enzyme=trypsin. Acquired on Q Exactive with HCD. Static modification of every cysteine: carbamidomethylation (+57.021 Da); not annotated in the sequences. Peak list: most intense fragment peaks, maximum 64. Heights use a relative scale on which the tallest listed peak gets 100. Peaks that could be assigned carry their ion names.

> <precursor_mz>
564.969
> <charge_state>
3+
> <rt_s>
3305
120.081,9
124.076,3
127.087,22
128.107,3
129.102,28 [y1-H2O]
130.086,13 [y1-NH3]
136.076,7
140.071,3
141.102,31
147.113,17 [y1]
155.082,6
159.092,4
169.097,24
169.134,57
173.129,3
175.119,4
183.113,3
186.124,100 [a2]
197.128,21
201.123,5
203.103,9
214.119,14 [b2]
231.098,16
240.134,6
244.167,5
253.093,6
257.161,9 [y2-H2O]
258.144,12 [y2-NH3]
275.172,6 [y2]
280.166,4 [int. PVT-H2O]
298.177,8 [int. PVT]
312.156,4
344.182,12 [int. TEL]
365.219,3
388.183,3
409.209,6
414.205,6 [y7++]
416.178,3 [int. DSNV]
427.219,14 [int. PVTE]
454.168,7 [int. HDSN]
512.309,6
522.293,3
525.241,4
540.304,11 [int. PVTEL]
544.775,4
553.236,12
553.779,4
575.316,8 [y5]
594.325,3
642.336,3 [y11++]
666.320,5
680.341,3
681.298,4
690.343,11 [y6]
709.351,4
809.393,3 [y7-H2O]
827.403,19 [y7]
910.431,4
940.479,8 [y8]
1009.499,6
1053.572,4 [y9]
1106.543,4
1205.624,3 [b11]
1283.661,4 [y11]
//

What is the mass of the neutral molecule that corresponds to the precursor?
That works out to 1691.885 Da: (m/z − 1.00728) × 3.

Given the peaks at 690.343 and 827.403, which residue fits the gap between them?
Observed difference: 137.060. Matching residue: histidine (H). Residue mass: 137.059.

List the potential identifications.
NVPVTELIHDSNVQK
Probability: 0.99